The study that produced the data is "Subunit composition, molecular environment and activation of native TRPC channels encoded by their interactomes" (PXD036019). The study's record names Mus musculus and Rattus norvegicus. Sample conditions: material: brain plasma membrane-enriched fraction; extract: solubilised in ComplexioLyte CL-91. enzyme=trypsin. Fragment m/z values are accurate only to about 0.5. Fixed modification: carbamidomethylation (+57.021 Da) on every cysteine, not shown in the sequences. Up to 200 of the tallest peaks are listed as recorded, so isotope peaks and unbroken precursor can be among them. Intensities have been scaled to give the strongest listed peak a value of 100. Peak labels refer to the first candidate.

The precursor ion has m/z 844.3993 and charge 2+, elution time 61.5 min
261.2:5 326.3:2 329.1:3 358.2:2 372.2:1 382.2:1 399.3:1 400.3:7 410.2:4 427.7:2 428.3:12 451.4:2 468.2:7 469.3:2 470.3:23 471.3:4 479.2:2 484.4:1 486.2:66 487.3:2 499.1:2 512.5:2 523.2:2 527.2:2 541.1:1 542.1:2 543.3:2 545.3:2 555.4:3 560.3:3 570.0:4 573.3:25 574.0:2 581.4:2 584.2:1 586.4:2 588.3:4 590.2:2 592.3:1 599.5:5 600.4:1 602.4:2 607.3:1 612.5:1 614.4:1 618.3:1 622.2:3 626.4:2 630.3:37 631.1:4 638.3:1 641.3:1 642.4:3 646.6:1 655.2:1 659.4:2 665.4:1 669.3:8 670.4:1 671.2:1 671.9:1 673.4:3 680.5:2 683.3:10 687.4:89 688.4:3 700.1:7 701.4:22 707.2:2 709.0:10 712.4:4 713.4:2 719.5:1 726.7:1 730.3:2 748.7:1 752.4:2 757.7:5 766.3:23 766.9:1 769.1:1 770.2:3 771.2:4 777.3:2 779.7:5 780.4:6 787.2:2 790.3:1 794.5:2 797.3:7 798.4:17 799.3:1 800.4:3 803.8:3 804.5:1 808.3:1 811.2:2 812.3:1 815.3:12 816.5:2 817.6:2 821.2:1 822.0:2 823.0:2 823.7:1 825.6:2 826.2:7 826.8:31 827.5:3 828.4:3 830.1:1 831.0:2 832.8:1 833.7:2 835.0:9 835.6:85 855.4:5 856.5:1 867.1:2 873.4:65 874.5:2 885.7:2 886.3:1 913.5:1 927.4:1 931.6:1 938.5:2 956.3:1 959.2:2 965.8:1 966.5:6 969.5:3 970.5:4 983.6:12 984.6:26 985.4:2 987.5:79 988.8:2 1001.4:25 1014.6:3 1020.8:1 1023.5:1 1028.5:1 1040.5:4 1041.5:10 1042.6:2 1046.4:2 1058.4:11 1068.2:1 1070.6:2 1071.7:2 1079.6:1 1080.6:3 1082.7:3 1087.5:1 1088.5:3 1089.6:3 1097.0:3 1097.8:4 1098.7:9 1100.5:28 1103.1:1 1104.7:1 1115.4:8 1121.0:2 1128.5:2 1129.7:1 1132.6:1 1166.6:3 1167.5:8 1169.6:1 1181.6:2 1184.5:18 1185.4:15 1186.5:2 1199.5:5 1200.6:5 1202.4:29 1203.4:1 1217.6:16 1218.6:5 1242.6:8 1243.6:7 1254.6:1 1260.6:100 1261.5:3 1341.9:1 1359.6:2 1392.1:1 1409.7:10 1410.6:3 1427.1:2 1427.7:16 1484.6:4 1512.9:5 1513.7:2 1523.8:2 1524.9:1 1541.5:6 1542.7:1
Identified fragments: 261.2 is y3, 329.1 is b4, 410.2 is b5-H2O, 428.3 is b5 or y9-H2O++, 468.2 is y5-H2O, 469.3 is y5-H2O isotope, 486.2 is y5, 487.3 is y5 isotope, 560.3 is a6, 573.3 is y6, 588.3 is b6, 630.3 is y7, 631.1 is y7 isotope, 669.3 is y8-H2O, 670.4 is y8-H2O isotope, 673.4 is a7, 683.3 is b7-H2O, 687.4 is y8, 688.4 is y8 isotope, 701.4 is b7, 709.0 is y14++, 766.3 is y15++, 797.3 is b8-H2O, 798.4 is b8-NH3, 799.3 is b8-NH3 isotope, 815.3 is b8, 835.6 is prec-H2O++, 855.4 is y9-H2O, 856.5 is y9-H2O isotope, 873.4 is y9, 874.5 is y9 isotope, 969.5 is y10-H2O, 987.5 is y10, 1001.4 is b9, 1040.5 is b10-H2O, 1058.4 is b10, 1100.5 is y11, 1115.4 is b11, 1184.5 is b12-H2O, 1202.4 is b12, 1203.4 is b12 isotope, 1242.6 is y12-H2O, 1260.6 is y12, 1261.5 is y12 isotope, 1359.6 is y13, 1409.7 is b14-H2O, 1427.7 is b14, 1484.6 is b15
Assignment: GVDGVCLNWGGSPQGGK
Estimated confidence: 99%
Share of listed intensity explained: 65%; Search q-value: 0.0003; From protein: Pre-B-cell leukemia transcription factor-interacting protein 1 (Pbxip1, A2VD12); Protein positions: 344-360; Residues the ladder does not order: G1-V2, P13-Q14, G16-K17